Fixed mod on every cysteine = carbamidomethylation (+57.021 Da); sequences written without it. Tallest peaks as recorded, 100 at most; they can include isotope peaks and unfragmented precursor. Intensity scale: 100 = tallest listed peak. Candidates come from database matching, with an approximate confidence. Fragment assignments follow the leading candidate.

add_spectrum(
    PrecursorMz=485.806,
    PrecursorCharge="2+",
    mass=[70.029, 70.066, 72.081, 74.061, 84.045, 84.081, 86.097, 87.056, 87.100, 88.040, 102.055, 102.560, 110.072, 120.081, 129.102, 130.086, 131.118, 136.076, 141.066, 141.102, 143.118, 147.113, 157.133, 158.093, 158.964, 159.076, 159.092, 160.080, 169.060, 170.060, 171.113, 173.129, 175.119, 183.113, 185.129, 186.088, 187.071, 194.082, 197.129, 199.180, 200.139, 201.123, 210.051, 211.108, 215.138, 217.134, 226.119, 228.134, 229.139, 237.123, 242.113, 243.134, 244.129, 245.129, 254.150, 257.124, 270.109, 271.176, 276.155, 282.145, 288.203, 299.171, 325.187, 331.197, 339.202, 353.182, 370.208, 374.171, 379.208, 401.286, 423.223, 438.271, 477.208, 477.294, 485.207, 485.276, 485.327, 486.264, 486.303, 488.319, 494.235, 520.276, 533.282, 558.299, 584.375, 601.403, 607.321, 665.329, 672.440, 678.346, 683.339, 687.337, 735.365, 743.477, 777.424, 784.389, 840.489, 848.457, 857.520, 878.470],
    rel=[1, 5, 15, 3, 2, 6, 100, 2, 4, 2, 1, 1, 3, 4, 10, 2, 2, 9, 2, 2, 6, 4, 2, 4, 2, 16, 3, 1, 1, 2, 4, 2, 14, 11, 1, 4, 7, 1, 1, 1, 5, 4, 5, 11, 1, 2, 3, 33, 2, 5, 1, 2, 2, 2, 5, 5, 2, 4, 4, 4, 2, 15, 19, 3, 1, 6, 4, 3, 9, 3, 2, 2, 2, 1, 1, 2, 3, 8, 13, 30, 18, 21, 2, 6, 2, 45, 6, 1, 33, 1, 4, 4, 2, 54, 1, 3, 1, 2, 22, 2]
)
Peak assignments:
175.12: y1 +R
288.20: y2 +I
401.29: y3 +I
488.32: y4 +S
601.40: y5 +L
672.44: y6 +A
743.48: y7 +A
857.52: y8 +N
228.13: b2 +LN
299.17: b3 +A
370.21: b4 +A
158.09: y1-NH3
584.38: y5-NH3
840.49: y8-NH3
211.11: b2-NH3
282.15: b3-NH3
353.18: b4-NH3
200.14: a2
271.18: a3
477.29: precursor-NH3 2+
157.13: int AL-CO
173.13: int LS-CO
183.11: int LS-H2O
185.13: int AL
186.09: int NA
201.12: int LS
257.12: int NAA
86.10: imm L/I
87.06: imm N
87.10: imm L/I isotope
229.14: b2 isotope
Hits:
  LNAALSIIR: secure
Molecular formula: C43H79N13O12; Calculated monoisotopic mass: 969.5971 Da; Backbone bonds with an ion: 8 of 8; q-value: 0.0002; Source protein: Uncharacterized protein (NCAV_0609, A0A2K5AQ82); Position in protein: 127-135; Order not shown by the fragments: none

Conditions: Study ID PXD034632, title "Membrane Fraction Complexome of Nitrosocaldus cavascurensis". This sample is of Candidatus Nitrosocaldus cavascurensis origin. Sample conditions: material: cell membrane fraction; medium: freshwater medium with 1 mM ammonium chloride and 1 mM pyruvate; setting: bioreactor batch culture at 68 °C, pH 7.0; extract: n-dodecyl-beta-D-maltoside solubilized membrane proteins, blue-native PAGE gel bands. The digest was prepared with trypsin. Data acquired on Q Exactive HF. These are deconvoluted peaks, so an ion of higher charge, the precursor included, can appear at its 1+ m/z.